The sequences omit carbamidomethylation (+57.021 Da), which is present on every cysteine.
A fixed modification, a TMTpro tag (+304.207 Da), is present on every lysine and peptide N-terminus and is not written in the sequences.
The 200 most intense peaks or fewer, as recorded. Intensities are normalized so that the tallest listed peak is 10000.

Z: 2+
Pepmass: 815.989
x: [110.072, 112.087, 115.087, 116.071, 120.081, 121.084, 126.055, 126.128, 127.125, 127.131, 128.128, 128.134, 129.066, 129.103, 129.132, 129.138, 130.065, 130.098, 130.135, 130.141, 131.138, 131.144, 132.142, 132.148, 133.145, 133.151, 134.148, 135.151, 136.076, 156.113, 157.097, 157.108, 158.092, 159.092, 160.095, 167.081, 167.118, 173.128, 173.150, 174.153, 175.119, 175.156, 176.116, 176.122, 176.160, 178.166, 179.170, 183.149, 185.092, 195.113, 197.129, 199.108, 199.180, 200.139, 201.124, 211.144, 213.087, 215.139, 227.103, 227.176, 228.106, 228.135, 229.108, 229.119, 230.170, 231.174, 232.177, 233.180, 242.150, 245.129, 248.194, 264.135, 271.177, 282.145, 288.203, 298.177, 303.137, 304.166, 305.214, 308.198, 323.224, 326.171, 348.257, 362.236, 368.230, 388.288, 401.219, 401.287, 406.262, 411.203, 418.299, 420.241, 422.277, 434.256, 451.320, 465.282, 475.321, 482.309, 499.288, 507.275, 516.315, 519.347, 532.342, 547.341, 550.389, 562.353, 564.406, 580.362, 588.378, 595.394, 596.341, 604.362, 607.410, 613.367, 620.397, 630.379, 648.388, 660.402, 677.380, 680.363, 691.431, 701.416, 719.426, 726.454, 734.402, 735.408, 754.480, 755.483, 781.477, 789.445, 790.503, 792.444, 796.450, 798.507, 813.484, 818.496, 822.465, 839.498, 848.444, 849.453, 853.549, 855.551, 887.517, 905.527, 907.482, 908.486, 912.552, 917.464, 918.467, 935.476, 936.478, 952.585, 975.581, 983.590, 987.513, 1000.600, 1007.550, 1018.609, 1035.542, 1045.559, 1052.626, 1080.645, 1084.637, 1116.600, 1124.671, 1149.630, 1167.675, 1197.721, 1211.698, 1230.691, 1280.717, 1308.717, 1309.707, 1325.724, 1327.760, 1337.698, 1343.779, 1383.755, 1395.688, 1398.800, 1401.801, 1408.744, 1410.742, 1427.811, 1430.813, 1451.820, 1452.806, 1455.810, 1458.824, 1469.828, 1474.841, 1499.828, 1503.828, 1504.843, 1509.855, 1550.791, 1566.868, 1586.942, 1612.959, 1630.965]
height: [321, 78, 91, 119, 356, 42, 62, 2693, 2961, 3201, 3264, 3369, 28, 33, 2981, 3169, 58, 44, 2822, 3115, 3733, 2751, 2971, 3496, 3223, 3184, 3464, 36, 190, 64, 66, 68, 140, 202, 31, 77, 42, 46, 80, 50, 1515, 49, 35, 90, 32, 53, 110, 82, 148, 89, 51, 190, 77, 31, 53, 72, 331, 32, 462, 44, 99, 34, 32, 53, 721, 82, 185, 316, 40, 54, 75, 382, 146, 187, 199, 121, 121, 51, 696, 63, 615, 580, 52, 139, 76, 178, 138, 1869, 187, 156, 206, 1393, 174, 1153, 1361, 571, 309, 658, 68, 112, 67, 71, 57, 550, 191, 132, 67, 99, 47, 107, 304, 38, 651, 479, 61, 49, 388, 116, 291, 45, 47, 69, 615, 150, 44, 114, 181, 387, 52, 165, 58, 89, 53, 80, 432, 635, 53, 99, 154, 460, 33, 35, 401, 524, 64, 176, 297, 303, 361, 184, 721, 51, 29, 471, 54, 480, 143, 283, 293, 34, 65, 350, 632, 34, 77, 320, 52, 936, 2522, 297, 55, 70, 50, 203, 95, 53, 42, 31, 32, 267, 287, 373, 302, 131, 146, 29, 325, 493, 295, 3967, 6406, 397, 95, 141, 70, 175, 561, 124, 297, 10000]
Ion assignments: 175.12 = y1, 288.20 = y2, 401.29 = y3, 516.32 = y4, 613.37 = y5, 726.45 = y6, 813.48 = y7, 912.55 = y8, 983.59 = y9, 1084.64 = y10, 1197.72 = y11, 434.26 = b1, 547.34 = b2, 648.39 = b3, 719.43 = b4, 818.50 = b5, 905.53 = b6, 1018.61 = b7, 1230.69 = b9, 1343.78 = b10, 157.11 = y1-H2O, 158.09 = y1-NH3, 271.18 = y2-NH3, 499.29 = y4-NH3, 596.34 = y5-NH3, 796.45 = y7-NH3, 630.38 = b3-H2O, 701.42 = b4-H2O, 887.52 = b6-H2O, 1000.60 = b7-H2O, 406.26 = a1, 519.35 = a2, 620.40 = a3, 691.43 = a4, 790.50 = a5, 1630.97 = precursor, 298.18 = int(SLP), 326.17 = int(LPD), 112.09 = imm. R-NH3, 305.21 = whole tag, 126.13 = tag reporter, 127.13 = tag reporter, 127.13 = tag reporter, 128.13 = tag reporter, 128.13 = tag reporter, 129.13 = tag reporter, 129.14 = tag reporter, 130.14 = tag reporter, 130.14 = tag reporter, 131.14 = tag reporter, 131.14 = tag reporter, 132.14 = tag reporter, 132.15 = tag reporter, 133.15 = tag reporter, 133.15 = tag reporter, 134.15 = tag reporter, 135.15 = tag reporter, 176.12 = y1 iso1
First choice: ELTAVSLPDIIR (99%)
Mods: only the fixed ones | Calculated mass: 1629.9626 Da | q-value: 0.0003 | Source protein: Signal transducer and activator of transcription (STAT1, A0A9F2N911) | Protein's organism: Python bivittatus | Neutral mass: 1629.963 Da | Order not fixed by the main ion series: none

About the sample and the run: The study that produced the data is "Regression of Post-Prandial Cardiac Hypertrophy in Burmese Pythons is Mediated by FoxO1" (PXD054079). Derived from Python bivittatus. Conditions of this sample: material: heart ventricle tissue; mixed: pooled feeding timepoints (TMT multiplex). Proteins were proteolysed with trypsin. The instrument in this experiment was Q Exactive HF-X. Fragments with a clear isotope pattern were recalculated as singly charged ions.